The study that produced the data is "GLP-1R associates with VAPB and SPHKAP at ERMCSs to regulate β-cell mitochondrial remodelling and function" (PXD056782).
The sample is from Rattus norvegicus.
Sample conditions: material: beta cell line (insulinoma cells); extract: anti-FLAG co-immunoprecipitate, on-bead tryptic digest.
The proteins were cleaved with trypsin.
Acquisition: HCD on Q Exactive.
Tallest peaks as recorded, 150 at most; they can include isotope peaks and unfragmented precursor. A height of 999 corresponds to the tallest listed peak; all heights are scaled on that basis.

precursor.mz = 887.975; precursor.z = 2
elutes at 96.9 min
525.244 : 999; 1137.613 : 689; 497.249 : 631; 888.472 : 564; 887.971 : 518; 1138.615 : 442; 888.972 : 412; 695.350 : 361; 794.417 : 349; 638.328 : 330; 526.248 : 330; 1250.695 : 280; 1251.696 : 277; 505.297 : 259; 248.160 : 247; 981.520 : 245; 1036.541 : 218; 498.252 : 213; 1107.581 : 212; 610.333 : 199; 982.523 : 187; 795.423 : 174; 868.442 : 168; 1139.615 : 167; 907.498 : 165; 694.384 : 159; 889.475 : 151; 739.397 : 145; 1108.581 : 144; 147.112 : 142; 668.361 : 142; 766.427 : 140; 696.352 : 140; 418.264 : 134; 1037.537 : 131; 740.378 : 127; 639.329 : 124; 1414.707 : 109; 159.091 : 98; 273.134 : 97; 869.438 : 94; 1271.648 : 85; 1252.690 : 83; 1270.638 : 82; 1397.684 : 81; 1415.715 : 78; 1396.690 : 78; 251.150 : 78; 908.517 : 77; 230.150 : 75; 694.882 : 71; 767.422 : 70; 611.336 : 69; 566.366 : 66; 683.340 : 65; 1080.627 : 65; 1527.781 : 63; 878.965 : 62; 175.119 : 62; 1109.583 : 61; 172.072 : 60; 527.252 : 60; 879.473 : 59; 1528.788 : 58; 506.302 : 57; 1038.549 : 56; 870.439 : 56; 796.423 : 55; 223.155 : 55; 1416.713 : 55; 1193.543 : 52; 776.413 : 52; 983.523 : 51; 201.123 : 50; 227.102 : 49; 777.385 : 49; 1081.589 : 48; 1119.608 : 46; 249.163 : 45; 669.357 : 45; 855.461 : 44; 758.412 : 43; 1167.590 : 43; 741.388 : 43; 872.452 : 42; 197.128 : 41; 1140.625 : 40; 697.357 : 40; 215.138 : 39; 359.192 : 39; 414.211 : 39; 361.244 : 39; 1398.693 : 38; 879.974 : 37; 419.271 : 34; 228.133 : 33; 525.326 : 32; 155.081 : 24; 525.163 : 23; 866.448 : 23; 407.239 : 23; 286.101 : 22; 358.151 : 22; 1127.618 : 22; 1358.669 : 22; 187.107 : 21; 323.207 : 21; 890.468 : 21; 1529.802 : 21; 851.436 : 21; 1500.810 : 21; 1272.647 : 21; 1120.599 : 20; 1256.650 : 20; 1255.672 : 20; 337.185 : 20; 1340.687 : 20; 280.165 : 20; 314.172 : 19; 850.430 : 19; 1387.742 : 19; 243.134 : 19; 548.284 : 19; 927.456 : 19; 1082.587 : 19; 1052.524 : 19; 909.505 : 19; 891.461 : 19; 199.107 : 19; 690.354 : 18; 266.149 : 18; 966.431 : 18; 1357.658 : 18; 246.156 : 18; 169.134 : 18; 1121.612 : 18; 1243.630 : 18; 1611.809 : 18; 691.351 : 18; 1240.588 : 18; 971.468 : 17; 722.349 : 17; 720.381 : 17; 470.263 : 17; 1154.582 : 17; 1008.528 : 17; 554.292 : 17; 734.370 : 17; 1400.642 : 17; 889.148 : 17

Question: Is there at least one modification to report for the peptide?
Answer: Yes, the peptide carries cyclisation to pyroglutamate on the N-terminus.

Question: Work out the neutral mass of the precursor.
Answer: 1773.935 Da, which is the difference m/z − 1.00728 multiplied by 2.

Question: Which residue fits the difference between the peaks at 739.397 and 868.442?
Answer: Here the gap is 129.045, a match for glutamate (E) with its residue mass of 129.043.

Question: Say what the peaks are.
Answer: 147.112 y1 +K, 248.160 y2 +T, 361.244 y3 +L, 418.264 y4 +G, 505.297 y5 +S, 668.361 y6 +Y, 739.397 y7 +A, 868.442 y8 +E, 981.520 y9 +I, 1137.613 y11 +GV, 1250.695 y12 +L, 1387.742 y13 +H, 694.384 y13 2+, 525.244 b4, 638.328 b5 +L, 695.350 b6 +G, 794.417 b7 +V, 907.498 b8 +I, 1036.541 b9 +E, 1107.581 b10 +A, 554.292 b10 2+, 1270.638 b11 +Y, 1414.707 b13 +SG, 1527.781 b14 +L, 230.150 y2-H2O, 850.430 y8-H2O, 1119.608 y11-H2O, 776.413 b7-H2O, 777.385 b7-NH3, 1396.690 b13-H2O, 1611.809 b15-NH3, 197.128 a2, 497.249 a4, 610.333 a5, 766.427 a7, 878.965 precursor-H2O 2+, 887.971 precursor 2+, 215.138 LT internal, 223.155 HL-CO internal, 243.134 IE internal, 251.150 HL internal, 314.172 IEA internal, 359.192 SGLT internal, 407.239 HLGV internal, 414.211 LYH internal, 249.163 y2 isotope, 419.271 y4 isotope, 498.252 a4 isotope, 506.302 y5 isotope, 526.248 b4 isotope, 527.252 b4 2nd isotope, 611.336 a5 isotope, 639.329 b5 isotope, 694.882 y13 2+ isotope, 696.352 b6 isotope, 697.357 b6 2nd isotope, 795.423 b7 isotope, 796.423 b7 2nd isotope, 851.436 y8-H2O isotope, 869.438 y8 isotope, 870.439 y8 2nd isotope, 879.473 precursor-H2O 2+ isotope, 879.974 precursor-H2O 2+ 2nd isotope, 888.472 precursor 2+ isotope, 888.972 precursor 2+ 2nd isotope, 889.475 precursor 2+ 3rd isotope, 982.523 y9 isotope, 983.523 y9 2nd isotope, 1037.537 b9 isotope, 1038.549 b9 2nd isotope, 1108.581 b10 isotope, 1109.583 b10 2nd isotope, 1138.615 y11 isotope, 1139.615 y11 2nd isotope, 1140.625 y11 3rd isotope, 1251.696 y12 isotope, 1252.690 y12 2nd isotope, 1271.648 b11 isotope, 1272.647 b11 2nd isotope, 1397.684 b13-H2O isotope, 1398.693 b13-H2O 2nd isotope, 1415.715 b13 isotope, 1416.713 b13 2nd isotope, 1528.788 b14 isotope, 1529.802 b14 2nd isotope

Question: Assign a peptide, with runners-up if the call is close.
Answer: (-17.03)-QLYHLGVIEAYSGLTK
Confidence in the match: near certain

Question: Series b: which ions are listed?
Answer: b4, b5, b6, b7, b8, b9, b10, b11, b13 and b14.